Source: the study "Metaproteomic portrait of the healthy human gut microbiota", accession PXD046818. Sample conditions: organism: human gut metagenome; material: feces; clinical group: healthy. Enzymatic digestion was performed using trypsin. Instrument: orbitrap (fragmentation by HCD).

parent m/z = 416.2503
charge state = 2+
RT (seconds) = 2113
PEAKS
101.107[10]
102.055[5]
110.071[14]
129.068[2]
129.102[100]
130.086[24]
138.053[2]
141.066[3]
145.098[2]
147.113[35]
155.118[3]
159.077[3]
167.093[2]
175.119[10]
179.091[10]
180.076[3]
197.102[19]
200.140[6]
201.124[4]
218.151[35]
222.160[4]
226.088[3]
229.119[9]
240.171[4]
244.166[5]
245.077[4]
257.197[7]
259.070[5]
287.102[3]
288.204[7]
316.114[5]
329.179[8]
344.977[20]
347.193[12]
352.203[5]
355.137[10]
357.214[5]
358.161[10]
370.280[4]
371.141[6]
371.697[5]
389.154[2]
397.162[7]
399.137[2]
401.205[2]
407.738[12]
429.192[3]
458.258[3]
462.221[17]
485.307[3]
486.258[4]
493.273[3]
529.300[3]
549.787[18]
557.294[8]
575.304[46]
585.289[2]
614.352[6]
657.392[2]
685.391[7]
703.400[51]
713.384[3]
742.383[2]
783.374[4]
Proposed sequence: KKLEDAK
Certainty: 70%
Competing matches: KKLDEAK (25%)
The peaks leave doubt about the order of one residue pair.
Measured neutral mass: 830.486 Da
Annotation, assuming the first:
147.113  y(1)
218.151  y(2)
462.221  y(4)
575.304  y(5)
703.400  y(6)
352.203  y(6)^2
257.197  b(2)
370.280  b(3)
614.352  b(5)
685.391  b(6)
129.102  y(1)-H2O
130.086  y(1)-NH3
200.140  y(2)-H2O
201.124  y(2)-NH3
557.294  y(5)-H2O
240.171  b(2)-NH3
101.107  a(1)
657.392  a(6)
407.738  parent-NH3^2
245.077  internal ED
316.114  internal EDA
358.161  internal LED
486.258  internal KLED
102.055  immonium E